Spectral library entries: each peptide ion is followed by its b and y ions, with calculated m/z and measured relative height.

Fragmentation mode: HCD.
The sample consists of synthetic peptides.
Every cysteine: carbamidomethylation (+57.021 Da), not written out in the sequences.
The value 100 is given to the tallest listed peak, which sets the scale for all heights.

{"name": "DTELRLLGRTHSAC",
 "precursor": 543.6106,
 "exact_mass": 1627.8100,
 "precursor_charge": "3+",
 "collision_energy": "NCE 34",
 "ms2": {"179.048": [100.00, "y1"],"217.082": [10.00, "b2"],"250.086": [16.00, "y2"],"337.118": [3.00, "y3"],"346.124": [1.00, "b3"],"527.804": [3.00, "b9(2+)"],"578.328": [2.00, "b10(2+)"],"585.812": [1.00, "y10(2+)"],"615.310": [2.00, "b5"],"642.354": [7.00, "y11(2+)"],"646.857": [20.00, "b11(2+)"],"690.373": [14.00, "b12(2+)"],"706.875": [15.00, "y12(2+)"],"725.892": [24.00, "b13(2+)"],"728.394": [2.00, "b6"],"757.399": [2.00, "y13(2+)"],"788.347": [2.00, "y7"]}}

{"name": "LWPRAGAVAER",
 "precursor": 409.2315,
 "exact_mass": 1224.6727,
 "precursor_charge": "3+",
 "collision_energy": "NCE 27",
 "ms2": {"175.119": [3.00, "y1"],"300.171": [4.00, "b2"],"463.762": [100.00, "y9(2+)"],"556.802": [10.00, "y10(2+)"],"673.363": [2.00, "y7"],"752.420": [2.00, "b7"]}}

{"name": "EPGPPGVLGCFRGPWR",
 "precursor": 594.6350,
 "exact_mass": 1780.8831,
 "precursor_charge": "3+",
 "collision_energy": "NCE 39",
 "ms2": {"175.119": [16.00, "y1"],"227.103": [1.00, "b2"],"409.725": [1.00, "y6(2+)"],"458.251": [2.00, "y3"],"489.740": [1.00, "y7(2+)"],"515.273": [9.00, "y4"],"518.251": [9.00, "y8(2+)"],"574.793": [18.01, "y9(2+)"],"624.327": [10.00, "y10(2+)"],"652.838": [33.01, "y11(2+)"],"701.364": [100.00, "y12(2+)"],"749.890": [8.00, "y13(2+)"],"778.401": [25.00, "y14(2+)"],"1148.578": [1.00, "y9"]}}

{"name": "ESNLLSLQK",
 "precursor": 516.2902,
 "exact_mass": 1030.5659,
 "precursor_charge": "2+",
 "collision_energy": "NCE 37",
 "ms2": {"147.113": [33.33, "y1"],"217.082": [10.00, "b2"],"275.171": [43.33, "y2"],"331.125": [16.66, "b3"],"388.255": [31.10, "y3"],"444.209": [2.22, "b4"],"475.287": [100.00, "y4"],"588.372": [67.77, "y5"],"701.456": [17.77, "y6"],"815.499": [11.11, "y7"],"902.531": [3.33, "y8"]}}

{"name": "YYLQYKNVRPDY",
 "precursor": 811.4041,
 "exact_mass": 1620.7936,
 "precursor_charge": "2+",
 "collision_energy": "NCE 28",
 "ms2": {"182.081": [10.00, "y1"],"327.134": [100.00, "b2"],"394.161": [29.00, "y3"],"440.218": [31.01, "b3"],"550.262": [27.00, "y4"],"568.277": [18.01, "b4"],"591.799": [27.00, "y9(2+)"],"614.827": [12.00, "b9(2+)"],"648.341": [77.00, "y10(2+)"],"649.330": [26.00, "y5"],"720.867": [64.99, "b11(2+)"],"729.872": [87.01, "y11(2+)"],"763.373": [56.01, "y6"],"891.468": [52.98, "y7"],"1054.532": [81.01, "y8"],"1072.546": [10.00, "b8"],"1182.590": [42.99, "y9"],"1228.647": [9.00, "b9"],"1295.674": [25.00, "y10"]}}

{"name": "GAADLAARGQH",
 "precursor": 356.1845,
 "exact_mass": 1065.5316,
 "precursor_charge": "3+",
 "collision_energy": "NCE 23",
 "ms2": {"129.066": [33.01, "b2"],"200.103": [6.00, "b3"],"249.133": [2.00, "y4(2+)"],"284.651": [13.00, "y5(2+)"],"315.130": [3.00, "b4"],"320.170": [32.01, "y6(2+)"],"376.712": [43.99, "y7(2+)"],"428.214": [2.00, "b5"],"434.225": [48.00, "y8(2+)"],"469.744": [100.00, "y9(2+)"],"497.258": [31.01, "y4"],"499.251": [2.00, "b6"],"505.262": [1.00, "y10(2+)"],"568.295": [43.99, "y5"],"639.332": [35.01, "y6"],"752.416": [4.00, "y7"]}}

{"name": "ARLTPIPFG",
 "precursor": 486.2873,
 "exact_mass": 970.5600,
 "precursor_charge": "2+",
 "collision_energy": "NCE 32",
 "ms2": {"223.108": [13.00, "y2"],"228.146": [1.00, "b2"],"270.169": [6.00, "b5(2+)"],"320.160": [48.00, "y3"],"326.711": [1.00, "b6(2+)"],"375.237": [3.00, "b7(2+)"],"442.277": [11.00, "b4"],"539.330": [4.00, "b5"],"652.414": [100.00, "b6"]}}

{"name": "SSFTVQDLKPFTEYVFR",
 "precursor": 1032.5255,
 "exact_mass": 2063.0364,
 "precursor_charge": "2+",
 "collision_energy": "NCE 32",
 "ms2": {"175.071": [3.00, "b2"],"175.119": [7.00, "y1"],"322.140": [8.00, "b3"],"322.187": [4.00, "y2"],"421.256": [3.00, "y3"],"423.187": [22.00, "b4"],"522.256": [7.00, "b5"],"529.769": [1.00, "y8(2+)"],"584.319": [11.00, "y4"],"593.816": [2.00, "y9(2+)"],"650.314": [2.00, "b6"],"713.362": [3.00, "y5"],"765.341": [6.00, "b7"],"771.901": [3.00, "y12(2+)"],"814.409": [5.00, "y6"],"821.435": [3.00, "y13(2+)"],"871.959": [4.00, "y14(2+)"],"878.425": [2.00, "b8"],"945.493": [2.00, "y15(2+)"],"961.478": [4.00, "y7"],"1058.531": [100.00, "y8"],"1186.625": [23.00, "y9"],"1299.710": [18.01, "y10"],"1414.737": [16.00, "y11"],"1542.795": [16.00, "y12"],"1641.864": [4.00, "y13"],"1742.911": [1.00, "y14"]}}

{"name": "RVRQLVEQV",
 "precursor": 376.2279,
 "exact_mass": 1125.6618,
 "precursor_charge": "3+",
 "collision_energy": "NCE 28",
 "ms2": {"118.086": [16.00, "y1"],"270.672": [11.00, "b4(2+)"],"327.214": [38.99, "b5(2+)"],"376.748": [75.98, "b6(2+)"],"441.269": [100.00, "b7(2+)"],"505.299": [38.99, "b8(2+)"],"653.421": [2.00, "b5"],"881.532": [1.00, "b7"]}}